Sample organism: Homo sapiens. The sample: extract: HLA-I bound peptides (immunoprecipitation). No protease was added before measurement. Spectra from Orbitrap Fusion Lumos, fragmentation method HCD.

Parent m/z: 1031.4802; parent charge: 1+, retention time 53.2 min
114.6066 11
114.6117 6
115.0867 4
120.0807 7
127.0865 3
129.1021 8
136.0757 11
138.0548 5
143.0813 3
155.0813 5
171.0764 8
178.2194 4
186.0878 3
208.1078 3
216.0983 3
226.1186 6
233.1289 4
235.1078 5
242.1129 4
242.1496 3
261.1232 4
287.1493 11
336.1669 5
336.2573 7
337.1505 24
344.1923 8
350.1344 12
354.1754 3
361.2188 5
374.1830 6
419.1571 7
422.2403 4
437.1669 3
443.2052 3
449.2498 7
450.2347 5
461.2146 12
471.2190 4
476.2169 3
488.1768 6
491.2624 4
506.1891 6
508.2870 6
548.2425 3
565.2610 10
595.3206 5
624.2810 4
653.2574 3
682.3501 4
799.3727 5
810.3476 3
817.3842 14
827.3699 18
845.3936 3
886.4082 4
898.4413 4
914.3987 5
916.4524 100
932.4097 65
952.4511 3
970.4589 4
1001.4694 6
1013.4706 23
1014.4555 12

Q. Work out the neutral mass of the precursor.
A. 1030.473 Da = 1 × (m/z − 1.00728).

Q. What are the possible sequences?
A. DAYSSFRSV, secure

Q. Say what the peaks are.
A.
y8	916.45
parent-H2O	1013.47
b7	827.37
b3	350.13
parent-NH3	1014.46
imm. Y	136.08
imm. F	120.08
b4-H2O	419.16
b5-H2O	506.19
y4	508.29
y5	595.32
a7	799.37
y3	361.22
internal AY	235.11
b8	914.40
y4-NH3	491.26
y6	682.35
y8-H2O	898.44
a8	886.41
b6-H2O	653.26
b4	437.17
b7-NH3	810.35

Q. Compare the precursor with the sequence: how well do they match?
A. From the calculated m/z, 1031.4793, an error of +0.9 ppm follows.

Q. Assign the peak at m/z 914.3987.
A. m/z 914.3987, ion b8, the first 8 residues (DAYSSFRS), charge 1+.

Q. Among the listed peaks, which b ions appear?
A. b3, b4, b7 and b8.